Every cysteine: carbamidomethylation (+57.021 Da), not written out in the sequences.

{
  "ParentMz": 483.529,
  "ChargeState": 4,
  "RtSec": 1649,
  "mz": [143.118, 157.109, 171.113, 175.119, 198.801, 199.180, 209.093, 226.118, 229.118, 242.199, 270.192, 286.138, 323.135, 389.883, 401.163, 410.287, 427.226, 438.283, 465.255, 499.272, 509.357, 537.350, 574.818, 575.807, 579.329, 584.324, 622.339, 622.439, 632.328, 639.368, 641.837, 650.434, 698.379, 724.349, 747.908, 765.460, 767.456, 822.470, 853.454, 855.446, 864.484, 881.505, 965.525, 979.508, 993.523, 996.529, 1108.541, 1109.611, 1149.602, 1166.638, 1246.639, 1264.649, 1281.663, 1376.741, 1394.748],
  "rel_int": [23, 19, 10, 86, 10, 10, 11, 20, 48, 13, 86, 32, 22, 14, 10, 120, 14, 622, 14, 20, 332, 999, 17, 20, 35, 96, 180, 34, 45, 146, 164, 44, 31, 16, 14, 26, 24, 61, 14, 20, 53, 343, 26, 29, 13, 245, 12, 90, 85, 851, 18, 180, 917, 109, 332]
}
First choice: RIPAVIN[Deamidated]GLDNKPPNRR [high, 99%]
Monoisotopic mass: 1930.0861 Da
Explained intensity: 90%
Backbone bonds with an ion: 11 of 16
Protein: AMP-dependent synthetase/ligase domain-containing protein (SMACR_01764, A0A8S9A0U6)
Order not shown by the fragments: R1-I2, P3-A4, P13-R16
Peak annotations: 175.12: y1; 639.37: y5; 767.46: y6; 881.51: y7; 996.53: y8; 1109.61: y9; 1166.64: y10; 1281.66: y11; 1394.75: y12; 270.19: b2; 438.28: b4; 537.35: b5; 650.43: b6; 765.46: b7; 157.11: y1-H2O; 622.34: y5-NH3; 864.48: y7-NH3; 979.51: y8-NH3; 1149.60: y10-NH3; 574.82: y10-H2O++; 1264.65: y11-NH3; 632.33: y11-H2O++; 1376.74: y12-H2O; 242.20: a2; 410.29: a4; 509.36: a5; 622.44: a6; 143.12: internal AV-CO; 171.11: internal AV; 229.12: internal IN[Deamidated]; 286.14: internal IN[Deamidated]G; 401.16: internal N[Deamidated]GLD; 465.26: internal PPNR

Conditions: The biological source of the sample is Sordaria macrospora. Recorded for this sample: strain: R19027 (wild type); genotype: wild type; genome: PRJNA391581; material: mycelium; time: 7 days; medium: BMM liquid medium; method: trypsin digestion, pH 8. The digesting enzyme was trypsin.